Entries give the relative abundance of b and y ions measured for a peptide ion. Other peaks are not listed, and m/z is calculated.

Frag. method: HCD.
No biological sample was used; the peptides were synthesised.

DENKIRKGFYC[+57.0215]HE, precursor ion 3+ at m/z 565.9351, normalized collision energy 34
m/z=1096.499 intensity=3 ion=y(8)
m/z=940.398 intensity=7 ion=y(7)
m/z=812.303 intensity=10 ion=y(6)
m/z=790.886 intensity=5 ion=y(12) 2+
m/z=774.872 intensity=22 ion=b(12) 2+
m/z=756.400 intensity=5 ion=b(6)
m/z=755.282 intensity=8 ion=y(5)
m/z=726.364 intensity=100 ion=y(11) 2+
m/z=706.343 intensity=42 ion=b(11) 2+
m/z=669.343 intensity=59 ion=y(10) 2+
m/z=626.328 intensity=15 ion=b(10) 2+
m/z=608.213 intensity=19 ion=y(4)
m/z=605.295 intensity=93 ion=y(9) 2+
m/z=600.299 intensity=8 ion=b(5)
m/z=548.753 intensity=32 ion=y(8) 2+
m/z=544.796 intensity=6 ion=b(9) 2+
m/z=471.262 intensity=5 ion=b(8) 2+
m/z=470.703 intensity=3 ion=y(7) 2+
m/z=445.150 intensity=24 ion=y(3)
m/z=442.751 intensity=9 ion=b(7) 2+
m/z=378.704 intensity=9 ion=b(6) 2+
m/z=359.120 intensity=6 ion=b(3)
m/z=285.119 intensity=78 ion=y(2)
m/z=245.077 intensity=62 ion=b(2)
m/z=148.060 intensity=61 ion=y(1)

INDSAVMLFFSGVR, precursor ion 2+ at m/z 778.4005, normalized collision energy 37
m/z=1442.710 intensity=9 ion=y(13)
m/z=1328.667 intensity=31 ion=y(12)
m/z=1213.640 intensity=27 ion=y(11)
m/z=1126.608 intensity=31 ion=y(10)
m/z=1055.571 intensity=61 ion=y(9)
m/z=956.502 intensity=100 ion=y(8)
m/z=825.462 intensity=47 ion=y(7)
m/z=712.378 intensity=43 ion=y(6)
m/z=565.309 intensity=22 ion=y(5)
m/z=501.230 intensity=1 ion=b(5)
m/z=430.193 intensity=4 ion=b(4)
m/z=418.241 intensity=14 ion=y(4)
m/z=343.161 intensity=14 ion=b(3)
m/z=331.209 intensity=6 ion=y(3)
m/z=274.187 intensity=3 ion=y(2)
m/z=228.134 intensity=16 ion=b(2)
m/z=175.119 intensity=20 ion=y(1)

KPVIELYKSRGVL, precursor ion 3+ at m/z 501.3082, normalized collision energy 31
m/z=1177.694 intensity=5 ion=y(10)
m/z=1064.610 intensity=6 ion=y(9)
m/z=935.567 intensity=5 ion=y(8)
m/z=843.497 intensity=3 ion=b(7)
m/z=822.483 intensity=11 ion=y(7)
m/z=687.411 intensity=100 ion=y(12) 2+
m/z=685.911 intensity=2 ion=b(12) 2+
m/z=680.434 intensity=6 ion=b(6)
m/z=659.420 intensity=14 ion=y(6)
m/z=638.885 intensity=15 ion=y(11) 2+
m/z=607.866 intensity=4 ion=b(10) 2+
m/z=589.351 intensity=17 ion=y(10) 2+
m/z=567.350 intensity=5 ion=b(5)
m/z=532.809 intensity=4 ion=y(9) 2+
m/z=531.325 intensity=18 ion=y(5)
m/z=468.287 intensity=6 ion=y(8) 2+
m/z=444.293 intensity=2 ion=y(4)
m/z=438.307 intensity=2 ion=b(4)
m/z=411.745 intensity=4 ion=y(7) 2+
m/z=330.214 intensity=4 ion=y(6) 2+
m/z=325.223 intensity=1 ion=b(3)
m/z=226.155 intensity=2 ion=b(2)
m/z=132.102 intensity=3 ion=y(1)

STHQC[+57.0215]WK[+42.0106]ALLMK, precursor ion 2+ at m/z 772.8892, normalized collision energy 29
m/z=1398.666 intensity=4 ion=b(11)
m/z=1267.625 intensity=23 ion=b(10)
m/z=1219.633 intensity=44 ion=y(9)
m/z=1154.541 intensity=37 ion=b(9)
m/z=1091.574 intensity=38 ion=y(8)
m/z=1041.457 intensity=30 ion=b(8)
m/z=970.420 intensity=17 ion=b(7)
m/z=931.543 intensity=16 ion=y(7)
m/z=745.464 intensity=13 ion=y(6)
m/z=729.373 intensity=11 ion=y(11) 2+
m/z=678.849 intensity=100 ion=y(10) 2+
m/z=577.774 intensity=17 ion=b(9) 2+
m/z=575.359 intensity=17 ion=y(5)
m/z=521.232 intensity=31 ion=b(8) 2+
m/z=504.321 intensity=10 ion=y(4)
m/z=454.204 intensity=17 ion=b(4)
m/z=391.237 intensity=22 ion=y(3)
m/z=326.146 intensity=22 ion=b(3)
m/z=278.153 intensity=36 ion=y(2)
m/z=147.113 intensity=20 ion=y(1)

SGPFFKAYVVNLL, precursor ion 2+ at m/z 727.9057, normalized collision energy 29
m/z=1323.710 intensity=3 ion=b(12)
m/z=1210.625 intensity=63 ion=b(11)
m/z=1096.583 intensity=56 ion=b(10)
m/z=997.514 intensity=100 ion=b(9)
m/z=919.561 intensity=3 ion=y(8)
m/z=898.446 intensity=44 ion=b(8)
m/z=735.382 intensity=15 ion=b(7)
m/z=664.345 intensity=9 ion=b(6)
m/z=662.358 intensity=26 ion=b(12) 2+
m/z=605.816 intensity=19 ion=b(11) 2+
m/z=557.366 intensity=5 ion=y(5)
m/z=548.795 intensity=17 ion=b(10) 2+
m/z=536.250 intensity=18 ion=b(5)
m/z=499.261 intensity=23 ion=b(9) 2+
m/z=458.297 intensity=3 ion=y(4)
m/z=449.727 intensity=6 ion=b(8) 2+
m/z=389.182 intensity=8 ion=b(4)
m/z=359.229 intensity=11 ion=y(3)
m/z=245.186 intensity=50 ion=y(2)
m/z=242.114 intensity=8 ion=b(3)
m/z=145.061 intensity=2 ion=b(2)
m/z=132.102 intensity=7 ion=y(1)

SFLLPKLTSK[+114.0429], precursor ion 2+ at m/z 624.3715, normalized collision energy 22
m/z=1013.635 intensity=14 ion=y(8)
m/z=987.587 intensity=5 ion=b(9)
m/z=900.555 intensity=26 ion=b(8)
m/z=799.508 intensity=2 ion=b(7)
m/z=787.467 intensity=100 ion=y(6)
m/z=690.414 intensity=1 ion=y(5)
m/z=580.856 intensity=1 ion=y(9) 2+
m/z=562.320 intensity=1 ion=y(4)
m/z=507.321 intensity=12 ion=y(8) 2+
m/z=461.276 intensity=28 ion=b(4)
m/z=450.779 intensity=3 ion=y(7) 2+
m/z=449.235 intensity=2 ion=y(3)
m/z=394.237 intensity=3 ion=y(6) 2+
m/z=348.188 intensity=61 ion=y(2)
m/z=261.156 intensity=7 ion=y(1)
m/z=235.108 intensity=17 ion=b(2)

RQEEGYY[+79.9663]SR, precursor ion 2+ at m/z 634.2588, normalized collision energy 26
m/z=1111.409 intensity=20 ion=y(8)
m/z=1093.399 intensity=26 ion=b(8)
m/z=1006.367 intensity=33 ion=b(7)
m/z=983.351 intensity=20 ion=y(7)
m/z=854.308 intensity=31 ion=y(6)
m/z=763.337 intensity=38 ion=b(6)
m/z=725.265 intensity=100 ion=y(5)
m/z=668.244 intensity=6 ion=y(4)
m/z=600.274 intensity=9 ion=b(5)
m/z=543.252 intensity=79 ion=b(4)
m/z=505.181 intensity=9 ion=y(3)
m/z=414.210 intensity=57 ion=b(3)
m/z=285.167 intensity=38 ion=b(2)
m/z=262.151 intensity=9 ion=y(2)
m/z=175.119 intensity=43 ion=y(1)

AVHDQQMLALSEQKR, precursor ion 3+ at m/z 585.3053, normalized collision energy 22
m/z=792.402 intensity=100 ion=y(13) 2+
m/z=723.872 intensity=100 ion=y(12) 2+
m/z=647.347 intensity=50 ion=y(5)

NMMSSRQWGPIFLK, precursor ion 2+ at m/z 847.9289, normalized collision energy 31
m/z=1548.745 intensity=26 ion=b(13)
m/z=1449.767 intensity=22 ion=y(12)
m/z=1435.661 intensity=57 ion=b(12)
m/z=1318.727 intensity=21 ion=y(11)
m/z=1288.593 intensity=94 ion=b(11)
m/z=1078.456 intensity=100 ion=b(9)
m/z=1021.434 intensity=50 ion=b(8)
m/z=988.561 intensity=4 ion=y(8)
m/z=860.503 intensity=12 ion=y(7)
m/z=835.355 intensity=30 ion=b(7)
m/z=790.907 intensity=6 ion=y(13) 2+
m/z=725.387 intensity=20 ion=y(12) 2+
m/z=718.334 intensity=6 ion=b(12) 2+
m/z=707.296 intensity=20 ion=b(6)
m/z=674.424 intensity=29 ion=y(6)
m/z=659.867 intensity=4 ion=y(11) 2+
m/z=644.800 intensity=29 ion=b(11) 2+
m/z=617.402 intensity=27 ion=y(5)
m/z=588.258 intensity=85 ion=b(10) 2+
m/z=539.732 intensity=36 ion=b(9) 2+
m/z=407.265 intensity=82 ion=y(3)
m/z=377.131 intensity=19 ion=b(3)
m/z=260.197 intensity=68 ion=y(2)
m/z=246.091 intensity=54 ion=b(2)
m/z=147.113 intensity=74 ion=y(1)

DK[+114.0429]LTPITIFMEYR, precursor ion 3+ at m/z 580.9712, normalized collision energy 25
m/z=1143.641 intensity=3 ion=b(9)
m/z=996.572 intensity=18 ion=b(8)
m/z=959.466 intensity=29 ion=y(7)
m/z=883.488 intensity=36 ion=b(7)
m/z=858.418 intensity=20 ion=y(6)
m/z=782.441 intensity=21 ion=b(6)
m/z=745.334 intensity=100 ion=y(5)
m/z=669.357 intensity=11 ion=b(5)
m/z=635.829 intensity=2 ion=y(10) 2+
m/z=598.265 intensity=51 ion=y(4)
m/z=585.305 intensity=5 ion=y(9) 2+
m/z=572.304 intensity=19 ion=b(4)
m/z=498.790 intensity=3 ion=b(8) 2+
m/z=480.236 intensity=2 ion=y(7) 2+
m/z=471.256 intensity=4 ion=b(3)
m/z=467.225 intensity=20 ion=y(3)
m/z=442.248 intensity=15 ion=b(7) 2+
m/z=429.713 intensity=6 ion=y(6) 2+
m/z=391.724 intensity=2 ion=b(6) 2+
m/z=373.171 intensity=15 ion=y(5) 2+
m/z=358.172 intensity=2 ion=b(2)
m/z=338.182 intensity=10 ion=y(2)
m/z=335.182 intensity=8 ion=b(5) 2+
m/z=175.119 intensity=2 ion=y(1)